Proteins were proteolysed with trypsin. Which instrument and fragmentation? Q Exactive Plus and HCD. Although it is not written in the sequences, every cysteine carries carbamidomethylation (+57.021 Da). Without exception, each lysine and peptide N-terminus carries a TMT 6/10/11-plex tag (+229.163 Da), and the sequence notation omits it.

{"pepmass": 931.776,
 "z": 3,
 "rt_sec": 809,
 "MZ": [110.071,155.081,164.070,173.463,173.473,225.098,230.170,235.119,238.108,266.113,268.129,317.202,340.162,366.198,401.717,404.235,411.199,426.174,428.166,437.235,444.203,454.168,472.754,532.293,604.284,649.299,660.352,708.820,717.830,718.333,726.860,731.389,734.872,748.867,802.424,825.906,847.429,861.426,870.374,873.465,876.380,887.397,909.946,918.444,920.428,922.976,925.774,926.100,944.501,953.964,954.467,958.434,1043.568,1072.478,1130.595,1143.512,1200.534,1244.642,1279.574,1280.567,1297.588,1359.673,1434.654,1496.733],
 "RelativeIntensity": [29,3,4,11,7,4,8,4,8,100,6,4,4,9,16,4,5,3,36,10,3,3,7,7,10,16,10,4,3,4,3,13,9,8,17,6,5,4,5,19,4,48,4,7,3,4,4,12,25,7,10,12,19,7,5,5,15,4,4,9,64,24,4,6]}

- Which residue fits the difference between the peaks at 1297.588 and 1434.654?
  Gap 137.066: histidine (H), residue mass 137.059.

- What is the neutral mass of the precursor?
  The value is 2792.306 Da, the product of (m/z − 1.00728) and 3.

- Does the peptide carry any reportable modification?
  None.

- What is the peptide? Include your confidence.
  {"SSQQAAAAVSNDHPGANAPGESNNNR": "99%"}

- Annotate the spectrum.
  110.071 (Imm-H) | 155.081 (int PG) | 230.170 (tag ion) | 235.119 (int HP) | 317.202 (b1) | 340.162 (int PGAN) | 404.235 (b2) | 411.199 (int PGANA) | 444.203 (y8++) | 454.168 (int SNDH) | 532.293 (b3) | 604.284 (y5) | 649.299 (y13++) | 660.352 (b4) | 708.820 (y14-H2O++) | 717.830 (y14++) | 718.333 (y14++ isotope) | 731.389 (b5) | 748.867 (b13++) | 802.424 (b6) | 825.906 (b15++) | 861.426 (b16++) | 870.374 (y8-NH3) | 873.465 (b7) | 887.397 (y8) | 918.444 (b17++) | 925.774 (precursor-H2O+++) | 926.100 (precursor-NH3+++) | 944.501 (b8) | 953.964 (b18++) | 954.467 (b18++ isotope) | 958.434 (y9) | 1043.568 (b9) | 1072.478 (y10) | 1130.595 (b10) | 1143.512 (y11) | 1200.534 (y12) | 1244.642 (b11) | 1279.574 (y13-H2O) | 1280.567 (y13-NH3) | 1297.588 (y13) | 1359.673 (b12) | 1434.654 (y14) | 1496.733 (b13)

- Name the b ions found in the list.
  b1, b2, b3, b4, b5, b6, b7, b8, b9, b10, b11, b12, b13, b15, b16, b17 and b18.